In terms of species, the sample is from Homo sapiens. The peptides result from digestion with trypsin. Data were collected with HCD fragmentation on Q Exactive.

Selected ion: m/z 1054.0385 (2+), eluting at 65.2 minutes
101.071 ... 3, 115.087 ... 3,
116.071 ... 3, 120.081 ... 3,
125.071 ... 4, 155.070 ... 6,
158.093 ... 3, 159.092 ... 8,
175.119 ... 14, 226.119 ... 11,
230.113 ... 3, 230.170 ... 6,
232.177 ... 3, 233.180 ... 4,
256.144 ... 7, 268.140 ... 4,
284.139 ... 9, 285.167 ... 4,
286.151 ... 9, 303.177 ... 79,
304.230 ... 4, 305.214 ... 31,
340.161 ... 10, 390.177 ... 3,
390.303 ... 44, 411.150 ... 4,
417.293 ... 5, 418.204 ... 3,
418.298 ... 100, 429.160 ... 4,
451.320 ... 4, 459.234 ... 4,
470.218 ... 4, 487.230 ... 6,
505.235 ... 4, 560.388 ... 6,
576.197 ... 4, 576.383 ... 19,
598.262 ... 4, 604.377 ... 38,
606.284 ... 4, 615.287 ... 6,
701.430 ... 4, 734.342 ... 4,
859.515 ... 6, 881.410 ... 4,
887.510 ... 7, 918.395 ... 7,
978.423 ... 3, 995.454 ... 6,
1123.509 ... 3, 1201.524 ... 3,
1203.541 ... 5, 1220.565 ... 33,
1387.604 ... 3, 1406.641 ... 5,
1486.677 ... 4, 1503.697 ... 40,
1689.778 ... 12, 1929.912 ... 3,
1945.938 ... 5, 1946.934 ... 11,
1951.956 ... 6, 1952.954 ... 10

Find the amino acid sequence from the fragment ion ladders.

The precursor has m/z 1054.0385 and charge 2+, which gives a neutral mass of 2106.062 Da.

y-ion series, C-terminus onward, starting at 19.018 (water plus a proton):
y1 175.119: +156.101 = R
y2 303.177: +128.058 = Q
y3 418.204: +115.027 = D
y4 505.235: +87.031 = S
y5 606.284: +101.049 = T
y6 734.342: +128.058 = Q
y7 881.410: +147.068 = F
y8 995.454: +114.044 = N
y9 1123.509: +128.055 = Q
y10 1220.565: +97.056 = P
y11 1406.641: +186.076 = W
y12 1503.697: +97.056 = P
y13 1689.778: +186.081 = W
Beyond the last y ion, up to the whole peptide (MH+): 417.29 = L/I with the terminal +304.21

From a start of one proton (1.007), the b ions read from the N-terminal end:
b1 418.298: +417.291 = L/I with the terminal +304.21
b2 604.377: +186.079 = W
b3 701.430: +97.053 = P
b4 887.510: +186.080 = W

[+304.2071]-LWPWPQNFQTSDQR matches; calculated mass 2106.061 Da. These steps cannot tell L from I.

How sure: 0.99
Peak annotations: imm. Q 101.071, imm. F 120.081, y1-NH3+ 158.093, imm. W 159.092, y1+ 175.119, int PQ 226.119, int QT 230.113, int WP-CO 256.144, int WP 284.139, y2-H2O+ 285.167, y2-NH3+ 286.151, y2+ 303.177, cleaved tag 305.214, int PQN 340.161, int QNF 390.177, a1+ 390.303, y3+ 418.204, b1+ 418.298, int WPW 470.218, y4-H2O+ 487.230, y4+ 505.235, a2+ 576.383, b2+ 604.377, y5+ 606.284, int PQNFQ 615.287, b3+ 701.430, y6+ 734.342, a4+ 859.515, y7+ 881.410, b4+ 887.510, y8-NH3+ 978.423, y8+ 995.454, y9+ 1123.509, y10-NH3+ 1203.541, y10+ 1220.565, y11+ 1406.641, y12-NH3+ 1486.677, y12+ 1503.697, y13+ 1689.778